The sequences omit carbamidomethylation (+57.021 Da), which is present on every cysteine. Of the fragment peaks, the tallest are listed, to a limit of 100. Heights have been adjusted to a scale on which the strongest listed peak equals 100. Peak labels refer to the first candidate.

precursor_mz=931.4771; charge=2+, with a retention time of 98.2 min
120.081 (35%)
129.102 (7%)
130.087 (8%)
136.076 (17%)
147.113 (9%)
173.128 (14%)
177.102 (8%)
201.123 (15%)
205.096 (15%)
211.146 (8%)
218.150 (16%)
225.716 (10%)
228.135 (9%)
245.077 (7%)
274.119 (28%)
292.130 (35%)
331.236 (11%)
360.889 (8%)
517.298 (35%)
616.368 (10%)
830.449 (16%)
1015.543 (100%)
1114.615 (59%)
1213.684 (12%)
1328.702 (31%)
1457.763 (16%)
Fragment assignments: 120.081 is imm F; 129.102 is y(1)-H2O; 130.087 is y(1)-NH3; 147.113 is y(1); 177.102 is a(2); 201.123 is y(2)-NH3; 205.096 is b(2); 218.150 is y(2); 245.077 is internal ED; 274.119 is b(3)-H2O; 292.130 is b(3); 331.236 is y(3); 517.298 is y(5); 616.368 is y(6); 830.449 is y(8); 1015.543 is y(10); 1114.615 is y(11); 1213.684 is y(12); 1328.702 is y(13); 1457.763 is y(14)
Candidate sequences:
  GFSIEDVVGQDVVGELAK 0.99
Modified residues: none
Monoisotopic mass: 1860.9469 Da
Mass error: -3.9 ppm
Matched intensity: 88%
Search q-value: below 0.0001
Protein match: Phosphotransferase (A0A3Q7JRT5)
Position in protein: 198-215
Organism: Solanum lycopersicum
Observed mass: 1860.940 Da
Stretches of unproven order: G1-F2, G9-Q10, D11-V12, G14-E15

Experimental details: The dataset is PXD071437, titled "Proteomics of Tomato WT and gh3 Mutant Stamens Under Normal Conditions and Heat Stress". The sample analysed here came from Solanum lycopersicum. Stamens ground, lysed in SDT buffer, FASP tryptic digestion, nano-UPLC coupled to Q Exactive Plus orbitrap mass spectrometer. Sample conditions: strain: Micro-Tom; material: stamens from 10 mm floral buds. The digest was prepared with trypsin.